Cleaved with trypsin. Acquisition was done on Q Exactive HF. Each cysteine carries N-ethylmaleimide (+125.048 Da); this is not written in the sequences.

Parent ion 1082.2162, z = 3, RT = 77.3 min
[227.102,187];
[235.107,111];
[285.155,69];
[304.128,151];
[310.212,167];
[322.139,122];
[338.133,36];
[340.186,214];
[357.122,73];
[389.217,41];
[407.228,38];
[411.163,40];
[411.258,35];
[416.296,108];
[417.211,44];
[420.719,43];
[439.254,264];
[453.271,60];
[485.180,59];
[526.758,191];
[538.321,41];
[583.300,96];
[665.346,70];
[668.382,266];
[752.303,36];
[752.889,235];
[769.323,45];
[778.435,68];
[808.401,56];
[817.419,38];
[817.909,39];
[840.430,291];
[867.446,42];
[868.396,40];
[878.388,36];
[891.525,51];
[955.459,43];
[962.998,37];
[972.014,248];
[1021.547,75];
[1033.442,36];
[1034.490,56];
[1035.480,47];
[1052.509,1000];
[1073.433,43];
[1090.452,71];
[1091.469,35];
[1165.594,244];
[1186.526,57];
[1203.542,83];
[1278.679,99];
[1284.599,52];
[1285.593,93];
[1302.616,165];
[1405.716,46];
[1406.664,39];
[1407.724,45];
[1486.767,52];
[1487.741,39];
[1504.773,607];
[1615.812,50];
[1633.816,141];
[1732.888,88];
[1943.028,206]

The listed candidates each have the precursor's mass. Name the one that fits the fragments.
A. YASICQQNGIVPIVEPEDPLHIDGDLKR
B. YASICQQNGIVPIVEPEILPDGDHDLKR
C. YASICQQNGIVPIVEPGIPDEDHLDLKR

B = YASICQQNGIVPIVEPEILPDGDHDLKR. Match counts for b and y ions: 18 for A, 26 for B and 17 for C.

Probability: 0.99
Assigned peaks:
m/z 1052.51: y9
m/z 1504.77: y13
m/z 840.43: y7
m/z 668.38: y5
m/z 439.25: int. PIVE
m/z 972.01: y17++
m/z 1165.59: y10
m/z 752.89: y13++
m/z 340.19: int. PEI
m/z 1943.03: y17
m/z 526.76: y9++
m/z 227.10: int. EP
m/z 310.21: int. IVP
m/z 1302.62: b11
m/z 304.13: b3-H2O
m/z 1633.82: y14
m/z 322.14: b3
m/z 235.11: b2
m/z 416.30: y3
m/z 1278.68: y11
m/z 583.30: y10++
m/z 1285.59: b11-NH3
m/z 1732.89: y15
m/z 1203.54: b10
m/z 1021.55: y18++
m/z 357.12: int. CQ
m/z 1090.45: b9
m/z 665.35: int. PIVEPE
m/z 285.16: int. NGI
m/z 453.27: int. PEIL
m/z 485.18: int. CQQ
m/z 1186.53: b10-NH3
m/z 808.40: y14-H2O++
m/z 1034.49: y9-H2O
m/z 1486.77: y13-H2O
m/z 1284.60: b11-H2O
m/z 1615.81: y14-H2O
m/z 1035.48: y9-NH3
m/z 1405.72: y24++
m/z 1407.72: y12
m/z 417.21: b4-H2O
m/z 1073.43: b9-NH3
m/z 420.72: y7++
m/z 955.46: y8
m/z 1487.74: y13-NH3
m/z 1406.66: b25-NH3++
m/z 817.42: y14++
m/z 1033.44: b8